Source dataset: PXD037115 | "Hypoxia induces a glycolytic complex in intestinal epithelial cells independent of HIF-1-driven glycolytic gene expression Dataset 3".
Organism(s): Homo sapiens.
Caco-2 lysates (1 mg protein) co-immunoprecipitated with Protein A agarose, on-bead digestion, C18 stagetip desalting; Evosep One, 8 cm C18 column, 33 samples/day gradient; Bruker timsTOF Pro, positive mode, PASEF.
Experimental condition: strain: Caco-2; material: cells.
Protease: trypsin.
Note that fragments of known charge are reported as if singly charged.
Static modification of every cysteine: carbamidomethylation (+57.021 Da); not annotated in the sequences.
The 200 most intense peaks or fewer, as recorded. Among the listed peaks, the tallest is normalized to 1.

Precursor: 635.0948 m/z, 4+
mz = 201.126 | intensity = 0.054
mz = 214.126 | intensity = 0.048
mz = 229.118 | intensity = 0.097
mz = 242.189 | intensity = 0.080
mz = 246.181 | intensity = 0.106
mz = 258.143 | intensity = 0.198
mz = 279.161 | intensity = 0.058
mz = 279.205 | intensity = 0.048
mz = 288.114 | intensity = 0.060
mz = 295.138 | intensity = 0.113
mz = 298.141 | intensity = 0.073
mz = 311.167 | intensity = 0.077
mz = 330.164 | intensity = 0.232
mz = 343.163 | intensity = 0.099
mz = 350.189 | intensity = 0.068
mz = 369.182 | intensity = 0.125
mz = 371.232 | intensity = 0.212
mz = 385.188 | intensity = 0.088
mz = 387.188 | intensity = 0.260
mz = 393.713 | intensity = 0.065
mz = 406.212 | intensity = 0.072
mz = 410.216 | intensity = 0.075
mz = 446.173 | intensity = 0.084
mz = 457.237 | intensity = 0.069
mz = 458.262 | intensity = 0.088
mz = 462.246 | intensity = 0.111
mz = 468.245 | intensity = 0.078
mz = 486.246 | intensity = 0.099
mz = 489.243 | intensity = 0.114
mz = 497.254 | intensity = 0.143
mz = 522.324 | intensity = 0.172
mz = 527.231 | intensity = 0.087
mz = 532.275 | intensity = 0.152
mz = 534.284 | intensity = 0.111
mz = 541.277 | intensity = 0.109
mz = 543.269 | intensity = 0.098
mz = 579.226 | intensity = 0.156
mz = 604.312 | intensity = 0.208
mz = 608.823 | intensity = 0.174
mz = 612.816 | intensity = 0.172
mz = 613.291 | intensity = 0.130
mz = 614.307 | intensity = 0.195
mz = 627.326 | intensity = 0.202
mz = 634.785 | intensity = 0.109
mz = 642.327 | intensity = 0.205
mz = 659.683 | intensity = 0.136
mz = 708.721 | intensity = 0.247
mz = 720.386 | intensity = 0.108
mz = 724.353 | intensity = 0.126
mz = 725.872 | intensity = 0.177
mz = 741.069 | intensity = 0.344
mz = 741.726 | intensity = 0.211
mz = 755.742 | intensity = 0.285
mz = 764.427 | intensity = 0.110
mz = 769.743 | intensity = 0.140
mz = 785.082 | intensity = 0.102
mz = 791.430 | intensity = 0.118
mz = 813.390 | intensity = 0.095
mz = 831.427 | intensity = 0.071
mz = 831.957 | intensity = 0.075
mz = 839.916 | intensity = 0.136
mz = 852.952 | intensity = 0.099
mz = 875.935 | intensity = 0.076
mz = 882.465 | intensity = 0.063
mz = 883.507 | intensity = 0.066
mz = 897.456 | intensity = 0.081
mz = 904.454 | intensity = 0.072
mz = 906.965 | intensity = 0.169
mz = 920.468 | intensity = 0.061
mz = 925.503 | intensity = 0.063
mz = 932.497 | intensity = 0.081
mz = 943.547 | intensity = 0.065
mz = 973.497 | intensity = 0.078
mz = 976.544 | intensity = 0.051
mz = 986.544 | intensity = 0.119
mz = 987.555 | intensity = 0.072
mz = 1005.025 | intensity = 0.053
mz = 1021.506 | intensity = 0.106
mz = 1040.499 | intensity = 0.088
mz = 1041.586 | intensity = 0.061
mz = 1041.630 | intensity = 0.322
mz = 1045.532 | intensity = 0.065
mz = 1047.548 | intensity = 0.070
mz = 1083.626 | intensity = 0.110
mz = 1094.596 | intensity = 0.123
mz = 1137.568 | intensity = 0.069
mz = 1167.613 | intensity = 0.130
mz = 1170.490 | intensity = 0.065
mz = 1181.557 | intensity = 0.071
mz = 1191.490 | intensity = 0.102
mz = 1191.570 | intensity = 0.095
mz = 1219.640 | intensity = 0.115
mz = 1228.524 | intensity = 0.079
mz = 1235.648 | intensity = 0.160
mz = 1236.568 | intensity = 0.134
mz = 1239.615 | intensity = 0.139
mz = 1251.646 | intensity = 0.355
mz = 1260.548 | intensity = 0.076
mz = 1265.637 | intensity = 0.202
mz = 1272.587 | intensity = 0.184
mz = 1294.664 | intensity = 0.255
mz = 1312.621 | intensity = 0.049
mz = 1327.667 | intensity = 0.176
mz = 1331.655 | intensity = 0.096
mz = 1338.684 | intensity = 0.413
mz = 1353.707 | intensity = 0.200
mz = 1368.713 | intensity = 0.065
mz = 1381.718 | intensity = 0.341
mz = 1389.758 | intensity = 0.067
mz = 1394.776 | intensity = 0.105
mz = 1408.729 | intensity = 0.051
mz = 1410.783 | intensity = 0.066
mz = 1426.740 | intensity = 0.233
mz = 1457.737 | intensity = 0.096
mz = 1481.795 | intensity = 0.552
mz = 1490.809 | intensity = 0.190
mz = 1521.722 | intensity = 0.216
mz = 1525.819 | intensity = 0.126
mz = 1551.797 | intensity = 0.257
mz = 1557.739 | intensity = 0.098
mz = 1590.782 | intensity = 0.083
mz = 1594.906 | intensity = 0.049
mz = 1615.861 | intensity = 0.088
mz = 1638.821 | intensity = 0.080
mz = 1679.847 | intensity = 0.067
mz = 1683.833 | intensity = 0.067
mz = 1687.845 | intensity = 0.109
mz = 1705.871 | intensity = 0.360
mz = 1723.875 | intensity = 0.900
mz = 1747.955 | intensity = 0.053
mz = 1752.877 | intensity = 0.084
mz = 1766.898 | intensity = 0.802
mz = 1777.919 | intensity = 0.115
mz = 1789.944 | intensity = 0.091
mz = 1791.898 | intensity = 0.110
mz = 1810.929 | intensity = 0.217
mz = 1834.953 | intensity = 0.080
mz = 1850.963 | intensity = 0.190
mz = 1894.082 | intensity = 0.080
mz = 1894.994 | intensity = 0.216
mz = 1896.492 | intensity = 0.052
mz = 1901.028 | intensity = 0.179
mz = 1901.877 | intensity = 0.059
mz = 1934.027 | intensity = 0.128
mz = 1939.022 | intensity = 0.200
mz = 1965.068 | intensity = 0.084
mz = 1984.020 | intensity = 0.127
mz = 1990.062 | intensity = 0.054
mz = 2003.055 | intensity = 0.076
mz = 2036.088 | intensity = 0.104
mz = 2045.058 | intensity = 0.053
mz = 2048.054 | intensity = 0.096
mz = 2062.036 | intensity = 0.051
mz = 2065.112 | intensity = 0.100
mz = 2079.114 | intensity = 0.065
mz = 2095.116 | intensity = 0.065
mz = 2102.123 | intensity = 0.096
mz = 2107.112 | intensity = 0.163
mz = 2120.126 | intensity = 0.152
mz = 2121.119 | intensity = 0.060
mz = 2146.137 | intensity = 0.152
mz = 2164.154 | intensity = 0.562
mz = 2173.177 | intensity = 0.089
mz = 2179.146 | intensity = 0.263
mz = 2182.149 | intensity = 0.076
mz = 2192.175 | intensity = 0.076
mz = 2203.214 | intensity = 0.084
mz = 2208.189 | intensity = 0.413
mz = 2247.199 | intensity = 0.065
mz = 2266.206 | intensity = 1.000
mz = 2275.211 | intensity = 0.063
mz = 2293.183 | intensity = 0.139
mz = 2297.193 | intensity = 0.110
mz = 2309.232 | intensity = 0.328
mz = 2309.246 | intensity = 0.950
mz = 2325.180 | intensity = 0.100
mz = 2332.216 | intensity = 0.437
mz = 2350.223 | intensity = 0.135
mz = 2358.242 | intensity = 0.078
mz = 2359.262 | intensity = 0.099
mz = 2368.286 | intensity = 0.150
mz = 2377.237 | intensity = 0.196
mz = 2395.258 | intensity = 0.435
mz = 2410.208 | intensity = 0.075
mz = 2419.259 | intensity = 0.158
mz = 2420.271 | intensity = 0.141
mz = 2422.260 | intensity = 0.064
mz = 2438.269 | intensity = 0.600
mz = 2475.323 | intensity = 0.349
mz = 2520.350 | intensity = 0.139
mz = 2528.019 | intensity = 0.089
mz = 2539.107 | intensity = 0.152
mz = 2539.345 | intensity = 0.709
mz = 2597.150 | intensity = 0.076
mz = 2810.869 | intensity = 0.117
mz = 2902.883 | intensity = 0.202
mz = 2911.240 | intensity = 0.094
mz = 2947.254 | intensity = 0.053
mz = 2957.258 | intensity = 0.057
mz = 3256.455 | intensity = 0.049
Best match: unknown
Observed mass: 2536.350 Da